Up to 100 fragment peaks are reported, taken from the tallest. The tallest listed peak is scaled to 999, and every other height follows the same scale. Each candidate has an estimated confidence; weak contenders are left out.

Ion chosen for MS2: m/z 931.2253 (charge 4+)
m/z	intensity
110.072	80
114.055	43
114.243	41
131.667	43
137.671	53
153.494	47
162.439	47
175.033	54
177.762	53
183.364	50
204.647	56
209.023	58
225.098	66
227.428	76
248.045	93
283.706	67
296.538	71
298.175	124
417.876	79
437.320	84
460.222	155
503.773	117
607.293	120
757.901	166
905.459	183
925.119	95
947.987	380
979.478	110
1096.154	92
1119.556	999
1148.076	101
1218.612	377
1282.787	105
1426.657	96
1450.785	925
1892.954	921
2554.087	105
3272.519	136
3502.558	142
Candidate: [TMT6plex]-DDFLGQVDVPLSHLPTEDPTM[Oxidation]ERPYTFK[TMT6plex] [toss-up]
Marked peaks: y10++ at 757.901, b2+ at 460.222, b3+ at 607.293, b6+ at 905.459, b8+ at 1119.556, b9+ at 1218.612, y10-CH4SO+ at 1450.785, y14-CH4SO+ at 1892.954, internal PLS at 298.175, imm H at 110.072

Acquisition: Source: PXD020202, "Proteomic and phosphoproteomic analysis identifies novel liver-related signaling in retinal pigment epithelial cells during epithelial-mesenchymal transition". The sample was sourced from Homo sapiens. Sample details: strain: hiPSC-derived retinal pigment epithelium (from IMR-90 fibroblast iPSCs); material: cells. Proteins were subjected to digestion with trypsin. Data acquired on Q Exactive. Fragment peaks have been charge-reduced to 1+ wherever their charge could be determined.